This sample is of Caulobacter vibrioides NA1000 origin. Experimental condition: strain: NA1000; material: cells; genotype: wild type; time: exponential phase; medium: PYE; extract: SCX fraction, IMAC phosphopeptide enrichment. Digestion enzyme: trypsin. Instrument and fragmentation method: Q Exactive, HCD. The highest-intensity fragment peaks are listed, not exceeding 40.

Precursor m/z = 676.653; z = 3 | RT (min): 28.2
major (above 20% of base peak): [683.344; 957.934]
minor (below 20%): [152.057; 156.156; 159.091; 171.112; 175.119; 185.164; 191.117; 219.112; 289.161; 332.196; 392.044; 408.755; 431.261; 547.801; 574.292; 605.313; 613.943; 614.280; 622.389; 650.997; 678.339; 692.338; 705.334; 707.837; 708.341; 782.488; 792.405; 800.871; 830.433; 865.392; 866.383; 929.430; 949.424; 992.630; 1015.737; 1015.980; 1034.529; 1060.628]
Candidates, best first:
* IGQEGEGFRFAMMGLDGGR (99%)
Modified residues: none; Chemical formula: C86H134N26O27S2; Calculated monoisotopic mass: 2026.9353 Da; Matched intensity: 32%; Bonds covered: 9 of 18; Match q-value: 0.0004; Organism: Caulobacter vibrioides; Neutral mass: 2026.937 Da; Stretches of unproven order: G5-E6, G7-M12, G14-D16
Interpreted peaks: [(175.119, "y1"), (289.161, "y3"), (574.292, "y6"), (705.334, "y7"), (707.837, "y13(2+)"), (800.871, "y15(2+)"), (865.392, "y16(2+)"), (929.430, "y17(2+)"), (957.934, "y18(2+)"), (171.112, "b2"), (614.280, "b6"), (949.424, "y18-17(2+)"), (708.341, "y13(2+)+i")]